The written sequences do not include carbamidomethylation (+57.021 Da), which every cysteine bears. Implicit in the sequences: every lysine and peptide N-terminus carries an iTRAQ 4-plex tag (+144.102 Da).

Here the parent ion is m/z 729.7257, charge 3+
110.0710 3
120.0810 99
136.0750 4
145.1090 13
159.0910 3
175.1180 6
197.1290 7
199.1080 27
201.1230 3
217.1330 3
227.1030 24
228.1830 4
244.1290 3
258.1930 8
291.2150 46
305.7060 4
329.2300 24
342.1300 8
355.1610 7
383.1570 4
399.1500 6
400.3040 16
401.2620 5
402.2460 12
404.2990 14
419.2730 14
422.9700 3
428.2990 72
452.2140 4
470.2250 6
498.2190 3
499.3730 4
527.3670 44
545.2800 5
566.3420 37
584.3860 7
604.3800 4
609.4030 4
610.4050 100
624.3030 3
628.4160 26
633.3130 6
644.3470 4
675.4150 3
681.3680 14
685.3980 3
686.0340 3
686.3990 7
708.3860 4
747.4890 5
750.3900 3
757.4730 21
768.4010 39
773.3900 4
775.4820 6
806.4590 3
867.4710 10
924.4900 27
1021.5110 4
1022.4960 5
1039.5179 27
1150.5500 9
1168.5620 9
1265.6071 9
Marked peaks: y1 +K 291.2150, y2 +Q 419.2730, y3 +F 566.3420, y4 +D 681.3680, y5 +S 768.4010, y6 +V 867.4710, y7 +G 924.4900, y8 +N[+0.9840] 1039.5179, y9 +E 1168.5620, y10 +P 1265.6071, y10^2 633.3130, b1 +I 258.1930, b2 +A 329.2300, b3 +V 428.2990, b4 +V 527.3670, b5 +T 628.4160, b6 +F 775.4820, y2-H2O 401.2620, y2-NH3 402.2460, y5-H2O 750.3900, y8-H2O 1021.5110, y8-NH3 1022.4960, y9-H2O 1150.5500, y10-H2O^2 624.3030, b5-H2O 610.4050, b6-H2O 757.4730, a3 400.3040, a4 499.3730, a6 747.4890, internal PE-CO 199.1080, internal VT 201.1230, internal PE 227.1030, internal GVS 244.1290, internal PEN[+0.9840] 342.1300, internal PEN[+0.9840]G 399.1500, internal PEN[+0.9840]GV 498.2190, imm(F) 120.0810, intact tag 145.1090
Peptide matches:
* IAVVTFFPEN[+0.9840]GVSDFQK: 99%
Modified residues: deamidation on N10
Formula: C97[13C]6H155N21[15N]2O29
Precursor mass error: +2.3 ppm
Cleavages seen: 16 of 16
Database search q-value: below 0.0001
Organism: Mus musculus
Order not shown by the fragments: none

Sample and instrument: Source organism: Mus musculus. Experimental condition: material: sperm; itraq mix: Cmtm4 knockout and wild type. Proteins were subjected to digestion with trypsin. MS used: Q Exactive.